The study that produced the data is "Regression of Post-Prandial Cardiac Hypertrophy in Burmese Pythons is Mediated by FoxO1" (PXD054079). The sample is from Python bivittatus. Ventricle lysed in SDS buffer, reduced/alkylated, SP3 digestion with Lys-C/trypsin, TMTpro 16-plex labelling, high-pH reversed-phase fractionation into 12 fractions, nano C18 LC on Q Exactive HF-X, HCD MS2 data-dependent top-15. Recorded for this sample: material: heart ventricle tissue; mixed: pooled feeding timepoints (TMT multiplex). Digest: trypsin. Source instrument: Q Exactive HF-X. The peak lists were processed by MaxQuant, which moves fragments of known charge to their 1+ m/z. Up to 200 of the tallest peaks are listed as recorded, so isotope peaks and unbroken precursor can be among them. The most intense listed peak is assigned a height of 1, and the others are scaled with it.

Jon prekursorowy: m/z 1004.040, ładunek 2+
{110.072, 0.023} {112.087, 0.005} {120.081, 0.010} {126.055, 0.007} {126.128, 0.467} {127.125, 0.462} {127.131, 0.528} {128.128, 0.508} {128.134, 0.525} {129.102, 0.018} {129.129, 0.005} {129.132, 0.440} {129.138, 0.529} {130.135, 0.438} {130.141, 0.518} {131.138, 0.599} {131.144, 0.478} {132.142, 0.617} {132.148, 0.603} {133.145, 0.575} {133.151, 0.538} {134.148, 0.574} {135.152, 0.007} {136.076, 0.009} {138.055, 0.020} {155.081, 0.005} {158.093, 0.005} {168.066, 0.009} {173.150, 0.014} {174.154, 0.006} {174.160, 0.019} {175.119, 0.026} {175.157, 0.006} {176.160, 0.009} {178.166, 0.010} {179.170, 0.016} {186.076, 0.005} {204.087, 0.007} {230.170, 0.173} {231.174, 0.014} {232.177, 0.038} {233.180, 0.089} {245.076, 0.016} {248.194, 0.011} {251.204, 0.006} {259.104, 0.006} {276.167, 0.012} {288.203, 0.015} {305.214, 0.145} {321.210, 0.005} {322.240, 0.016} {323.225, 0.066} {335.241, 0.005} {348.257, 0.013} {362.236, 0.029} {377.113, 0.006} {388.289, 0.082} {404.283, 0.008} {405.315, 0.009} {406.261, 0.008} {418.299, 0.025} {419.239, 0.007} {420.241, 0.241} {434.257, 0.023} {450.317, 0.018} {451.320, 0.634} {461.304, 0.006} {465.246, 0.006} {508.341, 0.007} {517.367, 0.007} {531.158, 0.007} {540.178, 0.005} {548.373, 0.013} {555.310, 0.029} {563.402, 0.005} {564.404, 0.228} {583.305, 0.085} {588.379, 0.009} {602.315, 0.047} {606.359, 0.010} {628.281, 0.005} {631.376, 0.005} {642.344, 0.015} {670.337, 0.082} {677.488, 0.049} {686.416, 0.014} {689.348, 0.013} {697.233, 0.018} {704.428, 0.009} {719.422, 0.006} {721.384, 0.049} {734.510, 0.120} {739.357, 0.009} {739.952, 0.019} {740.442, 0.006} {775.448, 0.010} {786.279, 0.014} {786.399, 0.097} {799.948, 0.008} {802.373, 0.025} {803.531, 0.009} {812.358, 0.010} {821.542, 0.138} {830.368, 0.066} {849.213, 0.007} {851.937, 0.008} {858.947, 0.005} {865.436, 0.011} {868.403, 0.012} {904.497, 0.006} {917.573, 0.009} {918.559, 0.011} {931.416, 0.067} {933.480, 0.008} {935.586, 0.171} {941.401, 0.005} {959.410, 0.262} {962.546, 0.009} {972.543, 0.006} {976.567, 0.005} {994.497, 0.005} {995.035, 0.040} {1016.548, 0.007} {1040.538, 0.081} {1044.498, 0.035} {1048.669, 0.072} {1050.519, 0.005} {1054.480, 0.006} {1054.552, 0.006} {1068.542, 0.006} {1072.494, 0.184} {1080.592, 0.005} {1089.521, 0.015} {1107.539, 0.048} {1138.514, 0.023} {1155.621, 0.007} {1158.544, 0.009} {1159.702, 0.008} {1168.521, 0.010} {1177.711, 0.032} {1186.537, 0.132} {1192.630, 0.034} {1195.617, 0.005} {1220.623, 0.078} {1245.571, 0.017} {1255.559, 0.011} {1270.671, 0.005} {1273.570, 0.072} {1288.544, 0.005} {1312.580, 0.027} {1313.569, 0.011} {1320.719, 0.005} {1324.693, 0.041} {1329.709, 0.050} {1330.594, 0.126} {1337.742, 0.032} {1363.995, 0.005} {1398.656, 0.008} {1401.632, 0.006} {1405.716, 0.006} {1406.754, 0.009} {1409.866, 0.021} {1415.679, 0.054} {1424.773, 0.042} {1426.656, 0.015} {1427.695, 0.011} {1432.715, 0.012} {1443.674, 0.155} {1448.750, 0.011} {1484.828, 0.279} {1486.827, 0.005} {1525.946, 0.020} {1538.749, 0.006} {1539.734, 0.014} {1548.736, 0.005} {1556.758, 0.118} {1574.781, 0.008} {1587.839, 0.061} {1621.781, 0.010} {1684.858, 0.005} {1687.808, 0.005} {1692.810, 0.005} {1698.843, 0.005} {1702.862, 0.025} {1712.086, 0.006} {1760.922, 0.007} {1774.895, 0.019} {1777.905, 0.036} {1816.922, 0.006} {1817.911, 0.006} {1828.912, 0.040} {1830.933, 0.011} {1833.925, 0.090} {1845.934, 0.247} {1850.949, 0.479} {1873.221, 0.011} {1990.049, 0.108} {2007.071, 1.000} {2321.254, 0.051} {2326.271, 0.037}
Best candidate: [TMTpro]-DYSC[Carbamidomethyl]EINSGILK[TMTpro]
Certainty: confident
Formula: C75[13C]14H145N17[15N]4O28S
Calculated monoisotopic mass: 2006.0640 Da
Bonds covered: 11 of 11
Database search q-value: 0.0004
Protein: von Willebrand factor A domain-containing protein 8 (VWA8, A0A9F2NQF7)
Residues: 625-636
Species: Python bivittatus
Order not shown by the fragments: none
Annotated peaks: 126.128 = tag reporter; 127.125 = tag reporter; 127.131 = tag reporter; 128.128 = tag reporter; 128.134 = tag reporter; 129.129 = tag reporter; 129.132 = tag reporter; 129.138 = tag reporter; 130.135 = tag reporter; 130.141 = tag reporter; 131.138 = tag reporter; 131.144 = tag reporter; 132.142 = tag reporter; 132.148 = tag reporter; 133.145 = tag reporter; 133.151 = tag reporter; 134.148 = tag reporter; 135.152 = tag reporter; 136.076 = immonium Y; 259.104 = int. NSG; 305.214 = intact tag; 377.113 = int. SC[Carbamidomethyl]E; 420.241 = b1; 451.320 = y1; 540.178 = int. YSC[Carbamidomethyl]E; 555.310 = a2; 564.404 = y2; 583.305 = b2; 642.344 = a3; 670.337 = b3; 677.488 = y3; 734.510 = y4; 802.373 = a4; 803.531 = y5-H2O; 812.358 = b4-H2O; 821.542 = y5; 830.368 = b4; 917.573 = y6-H2O; 918.559 = y6-NH3; 931.416 = a5; 935.586 = y6; 941.401 = b5-H2O; 959.410 = b5; 995.035 = p-H2O^2+; 1044.498 = a6; 1048.669 = y7; 1054.480 = b6-H2O; 1072.494 = b6; 1158.544 = a7; 1159.702 = y8-H2O; 1168.521 = b7-H2O; 1177.711 = y8; 1186.537 = b7; 1245.571 = a8; 1255.559 = b8-H2O; 1273.570 = b8; 1312.580 = b9-H2O; 1320.719 = y9-NH3; 1330.594 = b9; 1337.742 = y9; 1406.754 = y10-H2O; 1415.679 = a10; 1424.773 = y10; 1426.656 = b10-NH3; 1443.674 = b10; 1538.749 = b11-H2O; 1539.734 = b11-NH3; 1556.758 = b11; 1587.839 = y11; 2007.071 = p